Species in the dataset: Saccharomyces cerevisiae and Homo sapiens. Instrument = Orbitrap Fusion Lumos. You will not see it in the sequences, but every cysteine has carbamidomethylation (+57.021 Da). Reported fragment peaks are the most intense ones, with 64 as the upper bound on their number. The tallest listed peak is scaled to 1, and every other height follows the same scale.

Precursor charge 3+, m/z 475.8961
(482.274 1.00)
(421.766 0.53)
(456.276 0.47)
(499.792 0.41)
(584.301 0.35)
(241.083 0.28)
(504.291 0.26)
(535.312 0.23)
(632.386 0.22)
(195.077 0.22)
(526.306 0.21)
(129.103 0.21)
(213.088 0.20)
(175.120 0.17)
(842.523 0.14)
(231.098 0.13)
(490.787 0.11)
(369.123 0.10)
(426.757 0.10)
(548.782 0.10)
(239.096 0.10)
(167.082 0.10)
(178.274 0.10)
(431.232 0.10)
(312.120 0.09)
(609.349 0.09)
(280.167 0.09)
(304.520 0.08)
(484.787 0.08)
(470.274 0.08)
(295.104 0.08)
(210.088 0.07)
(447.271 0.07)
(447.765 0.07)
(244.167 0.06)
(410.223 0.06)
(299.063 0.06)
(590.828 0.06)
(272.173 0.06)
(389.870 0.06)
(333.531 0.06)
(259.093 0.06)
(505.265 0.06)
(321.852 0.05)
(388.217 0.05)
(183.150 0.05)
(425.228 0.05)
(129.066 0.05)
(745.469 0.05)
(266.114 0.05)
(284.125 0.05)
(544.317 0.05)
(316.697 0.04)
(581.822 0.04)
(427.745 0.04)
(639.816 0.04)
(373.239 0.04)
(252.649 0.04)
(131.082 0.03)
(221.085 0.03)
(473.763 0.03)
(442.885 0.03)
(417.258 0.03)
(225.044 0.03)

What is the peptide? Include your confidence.
1. EEASS(ph)PLKSNKR, probability 99%

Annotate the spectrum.
421.77 y7^2+; 456.28 y8-98^2+; 499.79 y9-98^2+; 584.30 y10^2+; 241.08 b2-18; 504.29 y4; 535.31 y10-98^2+; 632.39 y5; 175.12 y1; 842.52 y7; 231.10 a2; 548.78 y9^2+; 312.12 b3-18; 389.87 y10^3+; 259.09 b2; 505.27 y8^2+; 745.47 y6; 316.70 y5^2+; 639.82 y11-18^2+; 373.24 y6^2+; 252.65 y4^2+; 417.26 y3